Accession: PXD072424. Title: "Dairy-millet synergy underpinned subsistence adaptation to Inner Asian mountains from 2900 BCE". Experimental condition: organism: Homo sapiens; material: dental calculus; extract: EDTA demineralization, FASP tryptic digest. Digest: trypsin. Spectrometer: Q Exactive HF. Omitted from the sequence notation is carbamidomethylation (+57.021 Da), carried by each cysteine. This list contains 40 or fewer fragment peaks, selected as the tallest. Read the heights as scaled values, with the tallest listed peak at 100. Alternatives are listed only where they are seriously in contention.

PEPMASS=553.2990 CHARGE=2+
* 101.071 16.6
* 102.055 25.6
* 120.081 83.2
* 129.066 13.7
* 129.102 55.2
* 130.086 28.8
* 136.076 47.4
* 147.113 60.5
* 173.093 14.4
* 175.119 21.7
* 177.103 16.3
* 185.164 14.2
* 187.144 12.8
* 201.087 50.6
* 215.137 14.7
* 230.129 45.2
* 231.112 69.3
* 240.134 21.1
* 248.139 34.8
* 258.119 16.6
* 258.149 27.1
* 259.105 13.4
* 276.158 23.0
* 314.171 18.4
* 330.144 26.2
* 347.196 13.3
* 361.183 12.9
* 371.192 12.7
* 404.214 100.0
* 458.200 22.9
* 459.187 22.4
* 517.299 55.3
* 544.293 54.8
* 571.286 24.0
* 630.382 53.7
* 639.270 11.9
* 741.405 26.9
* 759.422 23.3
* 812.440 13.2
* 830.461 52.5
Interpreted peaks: y1+ at 147.113 | y2+ at 276.158 | y3+ at 347.196 | y4+ at 404.214 | y5+ at 517.299 | y6+ at 630.382 | y7+ at 759.422 | y8+ at 830.461 | y1-H2O+ at 129.102 | y1-NH3+ at 130.086 | b2-NH3+ at 259.105 | b3-NH3+ at 330.144 | b4-H2O+ at 458.200 | b4-NH3+ at 459.187 | b5-H2O+ at 571.286 | a1+ at 101.071 | a2+ at 248.139 | precursor-H2O++ at 544.293 | int GA at 129.066 | int AE-CO at 173.093 | int AE at 201.087 | int AEL at 314.171 | int IGAE at 371.192 | imm. E at 102.055 | imm. F at 120.081
Peptide matches:
  QFAELIGAEK: confident, 99%
Mods: none | Formula: C50H80N12O16 | Calculated mass: 1104.5815 Da | Mass error: +1.7 ppm | Share of listed intensity explained: 71% | Bonds covered: 8 of 9 | Stretches of unproven order: Q1-F2